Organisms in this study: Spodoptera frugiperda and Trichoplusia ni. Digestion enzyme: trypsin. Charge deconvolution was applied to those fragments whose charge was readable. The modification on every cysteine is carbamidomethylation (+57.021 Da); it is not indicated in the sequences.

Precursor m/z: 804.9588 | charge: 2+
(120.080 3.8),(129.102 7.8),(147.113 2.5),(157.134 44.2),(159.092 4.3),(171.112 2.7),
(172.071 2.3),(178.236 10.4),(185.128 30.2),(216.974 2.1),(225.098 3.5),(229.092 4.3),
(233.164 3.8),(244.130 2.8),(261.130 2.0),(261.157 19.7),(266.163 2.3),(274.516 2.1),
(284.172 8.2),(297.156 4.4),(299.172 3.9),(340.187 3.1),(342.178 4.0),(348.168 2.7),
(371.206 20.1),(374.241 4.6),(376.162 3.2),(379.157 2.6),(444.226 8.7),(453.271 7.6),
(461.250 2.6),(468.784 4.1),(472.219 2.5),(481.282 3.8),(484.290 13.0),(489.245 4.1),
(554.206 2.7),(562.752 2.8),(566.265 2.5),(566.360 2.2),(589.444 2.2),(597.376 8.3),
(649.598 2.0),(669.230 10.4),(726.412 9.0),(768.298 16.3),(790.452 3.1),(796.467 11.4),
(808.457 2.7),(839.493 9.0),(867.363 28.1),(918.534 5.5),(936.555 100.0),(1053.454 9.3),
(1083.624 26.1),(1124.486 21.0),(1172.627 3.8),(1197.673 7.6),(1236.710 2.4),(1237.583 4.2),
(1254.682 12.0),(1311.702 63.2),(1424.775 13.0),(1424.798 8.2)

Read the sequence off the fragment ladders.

Neutral mass 1607.903 Da (precursor m/z 804.9588, 2+).

y series, C-terminal end first, starting from the mass of water plus a proton (19.018):
y1 147.113: +128.095 = K
y2 284.172: +137.059 = H
y3 371.206: +87.034 = S
y4 484.290: +113.084 = L/I
y5 597.376: +113.086 = L/I
y6 726.412: +129.036 = E
y7 839.493: +113.081 = L/I
y8 936.555: +97.062 = P
y9 1083.624: +147.069 = F
y10 1197.673: +114.049 = N
y11 1254.682: +57.009 = G
y12 1311.702: +57.020 = G
y13 1424.798: +113.096 = L/I
Step from the last y ion to MH+: 184.11 = a gap that may be A + L/I (this step gives no order)

So far the sequence reads [184.11]LGGNFPLELLSHK, with masses in place of the unread parts. Read L as L or I.

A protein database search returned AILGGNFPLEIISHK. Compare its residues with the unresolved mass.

AI accounts for the 184.11 gap (calc. 184.121).
Its calculated mass is 1607.904 Da, and the precursor gives 1607.903.

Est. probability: 0.99
Fragment annotation: y8 (936.555) | y12 (1311.702) | a2 (157.134) | b2 (185.128) | y9 (1083.624) | y3 (371.206) | y4 (484.290) | y11 (1254.682) | y7 (839.493) | y6 (726.412) | y5 (597.376) | y13 (1424.798) | y2 (284.172) | y1-H2O (129.102) | PLEI internal (453.271) | y10 (1197.673) | y8-H2O (918.534) | GGN internal (229.092) | y8^2 (468.784) | LGGN internal (342.178) | F immonium (120.080) | SH internal (225.098) | GGNF internal (376.162) | PLE internal (340.187) | LG internal (171.112) | y1 (147.113) | GN internal (172.071) | y2-H2O (266.163) | PLEII internal (566.360)